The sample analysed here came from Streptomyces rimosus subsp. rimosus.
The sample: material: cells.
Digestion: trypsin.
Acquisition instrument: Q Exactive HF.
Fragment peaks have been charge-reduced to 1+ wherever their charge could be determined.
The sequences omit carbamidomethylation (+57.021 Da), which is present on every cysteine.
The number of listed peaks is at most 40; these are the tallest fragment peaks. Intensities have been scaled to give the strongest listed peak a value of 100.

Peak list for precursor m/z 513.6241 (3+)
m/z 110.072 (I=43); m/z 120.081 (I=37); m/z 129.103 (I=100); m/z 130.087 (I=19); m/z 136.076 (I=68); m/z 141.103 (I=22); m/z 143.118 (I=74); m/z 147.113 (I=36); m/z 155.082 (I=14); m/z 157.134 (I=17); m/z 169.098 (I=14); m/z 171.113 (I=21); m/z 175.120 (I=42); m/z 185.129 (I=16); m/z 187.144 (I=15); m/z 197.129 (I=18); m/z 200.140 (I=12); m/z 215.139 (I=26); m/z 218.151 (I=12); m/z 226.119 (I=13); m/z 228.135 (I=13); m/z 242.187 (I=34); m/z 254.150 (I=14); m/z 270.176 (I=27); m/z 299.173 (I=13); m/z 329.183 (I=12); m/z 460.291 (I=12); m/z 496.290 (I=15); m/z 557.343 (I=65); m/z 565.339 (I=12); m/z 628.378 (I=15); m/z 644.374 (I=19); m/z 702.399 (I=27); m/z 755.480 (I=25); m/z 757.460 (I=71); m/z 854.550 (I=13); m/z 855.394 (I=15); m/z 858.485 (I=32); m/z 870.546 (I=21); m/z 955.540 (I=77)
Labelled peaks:
175.120  y1
460.291  y4
557.343  y5
628.378  y6
136.076  imm. Y
What it could be:
* YGVTILYTAPTAIR, 90%
Elemental formula: C72H115N17O20
Calculated mass: 1537.8504 Da
Error: +0.0 ppm
Matched intensity: 18%
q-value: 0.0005
Protein: Acetyl-coenzyme A synthetase (acsA2, A0ABY3Z215)
Measured neutral mass: 1537.850 Da
Stretches of unproven order: Y1-T8, T11-I13